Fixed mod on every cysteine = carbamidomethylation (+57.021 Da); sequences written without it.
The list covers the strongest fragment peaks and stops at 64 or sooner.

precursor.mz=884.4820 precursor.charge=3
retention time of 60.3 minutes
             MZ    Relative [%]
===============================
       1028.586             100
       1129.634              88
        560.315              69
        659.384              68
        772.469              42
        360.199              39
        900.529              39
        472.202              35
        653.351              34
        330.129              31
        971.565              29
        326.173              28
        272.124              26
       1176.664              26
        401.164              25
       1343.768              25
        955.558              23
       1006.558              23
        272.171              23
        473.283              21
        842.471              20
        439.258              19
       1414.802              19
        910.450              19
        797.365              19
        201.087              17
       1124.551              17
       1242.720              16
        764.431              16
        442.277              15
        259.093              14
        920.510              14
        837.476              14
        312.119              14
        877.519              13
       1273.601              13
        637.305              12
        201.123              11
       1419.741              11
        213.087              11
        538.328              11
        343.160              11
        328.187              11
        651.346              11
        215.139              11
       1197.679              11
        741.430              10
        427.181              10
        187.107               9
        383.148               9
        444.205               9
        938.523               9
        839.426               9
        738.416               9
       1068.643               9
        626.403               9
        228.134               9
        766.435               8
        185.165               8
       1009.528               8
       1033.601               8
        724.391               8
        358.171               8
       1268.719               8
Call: AAEEAPDLIVDIATLTGAQIVSLGQR 99%
Monoisotopic mass: 2650.4178 Da
Precursor mass error: +2.4 ppm
Matched intensity: 71%
Cleavages seen: 19 of 25
From protein: Probable cytosol aminopeptidase (pepA, Q0RFF5)
Residues: 354-379
Observed mass: 2650.424 Da
Peak labels:
187.107,internal VS
201.087,internal AE
201.123,internal SL
213.087,internal PD
215.139,internal TL
259.093,internal EE
272.124,b3
312.119,internal AEE-H2O
326.173,internal PDL
328.187,internal IVD
330.129,internal AEE
358.171,internal TGAQ
360.199,y3
401.164,b4
427.181,internal EEAP
439.258,internal PDLI
472.202,b5
473.283,y4
560.315,y5
653.351,internal PDLIVD
659.384,y6
772.469,y7
797.365,b8
900.529,y8
910.450,b9
971.565,y9
1009.528,b10
1028.586,y10
1124.551,b11
1129.634,y11
1242.720,y12
1343.768,y13
1414.802,y14

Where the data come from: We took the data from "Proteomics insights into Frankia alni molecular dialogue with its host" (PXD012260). The biological material was derived from Frankia alni ACN14a. The sample: strain: ACN14a. Digestion: trypsin. Acquisition was done on Q Exactive.